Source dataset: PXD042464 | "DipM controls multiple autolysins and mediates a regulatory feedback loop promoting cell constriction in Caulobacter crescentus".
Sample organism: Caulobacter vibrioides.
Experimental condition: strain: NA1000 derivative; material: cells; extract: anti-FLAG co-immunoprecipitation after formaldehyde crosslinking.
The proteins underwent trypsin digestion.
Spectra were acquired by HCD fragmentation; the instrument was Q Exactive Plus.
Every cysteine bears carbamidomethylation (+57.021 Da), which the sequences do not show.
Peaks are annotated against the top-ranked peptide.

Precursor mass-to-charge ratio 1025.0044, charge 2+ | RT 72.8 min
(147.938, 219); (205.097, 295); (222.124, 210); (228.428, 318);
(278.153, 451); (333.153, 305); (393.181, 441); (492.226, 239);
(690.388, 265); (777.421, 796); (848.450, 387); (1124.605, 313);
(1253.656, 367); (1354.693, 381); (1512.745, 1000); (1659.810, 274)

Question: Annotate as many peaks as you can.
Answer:
y2 +MK	278.153
y3 +D	393.181
y6 +ALI	690.388
y7 +S	777.421
y8 +A	848.450
y10 +YL	1124.605
y11 +E	1253.656
y12 +T	1354.693
y14 +GT	1512.745
y15 +F	1659.810
b2 +FG	205.097
b3 +Q	333.153

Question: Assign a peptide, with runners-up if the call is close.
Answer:
#1 FGQGFGTTEYLASALIDMK (99%)

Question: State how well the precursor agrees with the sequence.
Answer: Calculated m/z: 1025.0035; error: +0.9 ppm.

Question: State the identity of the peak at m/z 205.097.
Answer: Peak at m/z 205.097, assigned b2: the first 2 residues (FG), charge 1+.